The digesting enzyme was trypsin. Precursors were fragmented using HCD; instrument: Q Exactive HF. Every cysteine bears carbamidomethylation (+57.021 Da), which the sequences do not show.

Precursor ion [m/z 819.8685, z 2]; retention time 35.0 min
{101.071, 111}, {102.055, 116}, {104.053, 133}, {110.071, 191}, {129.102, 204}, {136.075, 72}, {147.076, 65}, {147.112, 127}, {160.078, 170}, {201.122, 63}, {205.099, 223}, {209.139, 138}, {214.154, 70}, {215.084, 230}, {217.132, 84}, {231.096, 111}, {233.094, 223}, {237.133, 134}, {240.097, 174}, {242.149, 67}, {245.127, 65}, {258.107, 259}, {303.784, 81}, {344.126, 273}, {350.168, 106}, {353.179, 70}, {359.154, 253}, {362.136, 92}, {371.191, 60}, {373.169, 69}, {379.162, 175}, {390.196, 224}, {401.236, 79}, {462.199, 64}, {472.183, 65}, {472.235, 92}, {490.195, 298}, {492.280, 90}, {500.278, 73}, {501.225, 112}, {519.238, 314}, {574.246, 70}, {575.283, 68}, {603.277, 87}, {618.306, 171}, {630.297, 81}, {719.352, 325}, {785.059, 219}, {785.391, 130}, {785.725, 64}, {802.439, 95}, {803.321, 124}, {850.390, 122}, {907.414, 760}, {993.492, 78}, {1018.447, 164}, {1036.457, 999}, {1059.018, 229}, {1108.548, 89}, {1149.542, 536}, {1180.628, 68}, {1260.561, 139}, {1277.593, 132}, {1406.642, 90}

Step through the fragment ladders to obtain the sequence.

The 2+ precursor ion, m/z 819.8685, has neutral mass 1637.722 Da.

y series | from C-terminus | start H2O + H+ (19.018):
y1 147.112: +128.094 = K
y3 390.196: +243.084 = a gap consistent with D + Q, or E + N, or G + W
y4 519.238: +129.042 = E
y5 618.306: +99.068 = V
y6 719.352: +101.046 = T
y7 850.390: +131.038 = M
y8 907.414: +57.024 = G
y9 1036.457: +129.043 = E
y10 1149.542: +113.085 = L/I
y11 1277.593: +128.051 = Q
y12 1406.642: +129.049 = E
Final y -> MH+: 232.09 = a gap consistent with M + T

Reading the b ions from the N-terminus, with a proton (1.007) as the start:
b2 233.094: +232.087 = a gap consistent with M + T
b3 362.136: +129.042 = E
b4 490.195: +128.059 = Q
b5 603.277: +113.082 = L/I

Putting the steps together: [232.087 Da]EQLEGMTVE[243.084 Da]K. This is not a full sequence. Any L could be I.

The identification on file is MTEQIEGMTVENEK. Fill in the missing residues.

Gap 232.087 -> MT (232.088)
Gap 243.084 -> NE (243.086)
Its calculated mass is 1637.728 Da, and the precursor gives 1637.722.

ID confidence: 99%
Labelled peaks: y9 (1036.457); y8 (907.414); y10 (1149.542); y6 (719.352); y4 (519.238); b4 (490.195); b3-H2O (344.126); internal EQ (258.107); internal TEQ (359.154); b2-H2O (215.084); y3 (390.196); b2 (233.094); a2 (205.099); y1-H2O (129.102); internal EQ-H2O (240.097); y5 (618.306); y9-H2O (1018.447); y11-NH3 (1260.561); M immonium (104.053); y11 (1277.593); y1 (147.112); y7 (850.390); E immonium (102.055); y4-H2O (501.225); Q immonium (101.071); internal TE (231.096); internal TEQI (472.235); b3 (362.136); y12 (1406.642); b5 (603.277); y11-H2O++ (630.297); internal EQI-H2O (353.179); internal QI-CO (214.154); y3-NH3 (373.169); a5 (575.283); internal QI (242.149); b4-H2O (472.183); a4 (462.199); internal TV (201.122); internal EQI (371.191)